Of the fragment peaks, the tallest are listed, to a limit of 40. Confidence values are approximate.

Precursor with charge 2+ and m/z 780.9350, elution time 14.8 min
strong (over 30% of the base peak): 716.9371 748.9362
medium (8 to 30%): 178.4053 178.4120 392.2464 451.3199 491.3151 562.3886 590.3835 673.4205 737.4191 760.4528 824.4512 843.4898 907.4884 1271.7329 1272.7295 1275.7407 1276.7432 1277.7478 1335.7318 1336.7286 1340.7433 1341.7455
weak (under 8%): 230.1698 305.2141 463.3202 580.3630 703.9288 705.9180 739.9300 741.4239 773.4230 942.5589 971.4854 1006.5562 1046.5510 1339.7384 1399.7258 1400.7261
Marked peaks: y1+ = 451.32 | y2+ = 580.36 | y4+ = 824.45 | y5+ = 971.49 | b1+ = 392.25 | b2+ = 491.32 | b3+ = 590.38 | b4+ = 737.42 | y4-CH4SO+ = 760.45 | y5-CH4SO+ = 907.49 | y6-CH4SO+ = 1006.56 | b4-CH4SO+ = 673.42 | b7-CH4SO+ = 1046.55 | a2+ = 463.32 | a3+ = 562.39 | precursor-CH4SO++ = 748.94 | tag ion = 305.21
Leading candidate: (tmtpro)-SVVM(ox)PM(ox)EK(tmtpro) (near certain, 99%)
Mods: a TMTpro tag on the N-terminus, oxidation on M4, oxidation on M6 and a TMTpro tag on K8
Molecular formula: C55[13C]14H119N11[15N]4O20S2
Share of listed intensity explained: 50%
Backbone bonds with an ion: 6 of 7
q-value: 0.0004
Species: Homo sapiens
Precursor neutral mass: 1559.855 Da

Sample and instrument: The sample was sourced from Homo sapiens. Conditions of this sample: strain: HCT116; material: cell lysate; extract: soluble fraction after 48-58 °C heat gradient; multiplexed treatments: water control, O-acetyl-ADP-ribose, ADP-ribose, nicotinamide, NAD, AMP (1 mM each). Protein digestion was performed with trypsin. Instrument = Orbitrap Fusion Lumos; fragmentation = HCD.